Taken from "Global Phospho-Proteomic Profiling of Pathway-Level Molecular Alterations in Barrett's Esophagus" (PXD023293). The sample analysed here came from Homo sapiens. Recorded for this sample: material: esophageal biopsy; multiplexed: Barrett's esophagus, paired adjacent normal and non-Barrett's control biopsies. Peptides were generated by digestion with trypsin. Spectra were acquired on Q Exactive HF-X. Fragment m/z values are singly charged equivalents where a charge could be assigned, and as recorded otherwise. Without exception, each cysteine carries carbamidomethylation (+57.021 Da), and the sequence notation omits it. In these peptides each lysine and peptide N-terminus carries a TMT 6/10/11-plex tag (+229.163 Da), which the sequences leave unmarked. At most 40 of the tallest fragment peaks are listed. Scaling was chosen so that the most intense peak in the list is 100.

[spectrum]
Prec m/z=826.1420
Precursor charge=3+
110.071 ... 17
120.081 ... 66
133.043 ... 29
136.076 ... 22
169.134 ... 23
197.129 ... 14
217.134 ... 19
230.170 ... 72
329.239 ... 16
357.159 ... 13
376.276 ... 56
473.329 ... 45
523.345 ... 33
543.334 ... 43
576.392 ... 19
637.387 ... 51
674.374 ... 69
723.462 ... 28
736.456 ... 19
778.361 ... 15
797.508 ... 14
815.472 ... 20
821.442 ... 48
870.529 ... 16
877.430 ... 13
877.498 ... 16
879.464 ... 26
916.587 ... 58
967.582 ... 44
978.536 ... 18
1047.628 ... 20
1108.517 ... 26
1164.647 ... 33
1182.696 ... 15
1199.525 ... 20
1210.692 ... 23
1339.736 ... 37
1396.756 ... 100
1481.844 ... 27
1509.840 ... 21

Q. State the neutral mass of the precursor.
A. From (m/z − 1.00728) × 3 we get 2475.404 Da.

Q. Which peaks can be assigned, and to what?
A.
| m/z | ion |
|---|---|
| 576.392 | y3 +SKL |
| 723.462 | y4 +F |
| 870.529 | y5 +F |
| 967.582 | y6 +P |
| 916.587 | b4 |
| 1047.628 | b5 +M |
| 1210.692 | b6 +Y |
| 1339.736 | b7 +E |
| 1396.756 | b8 +G |
| 1509.840 | b9 +L |
| 1164.647 | b14-NH3++ |
| 1182.696 | a6 |
| 1481.844 | a9 |
| 120.081 | imm(F) |
| 136.076 | imm(Y) |
| 230.170 | cleaved tag |

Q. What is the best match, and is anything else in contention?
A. LKTDMYEGLPFFSKL
Match probability: 0.99

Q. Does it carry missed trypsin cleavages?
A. The count is 2, after K2 and K14.

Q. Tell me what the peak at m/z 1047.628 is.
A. The peak at m/z 1047.628 belongs to b5, i.e. the first 5 residues (LKTDM), charge 1+.

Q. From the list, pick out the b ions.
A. b4, b5, b6, b7, b8 and b9.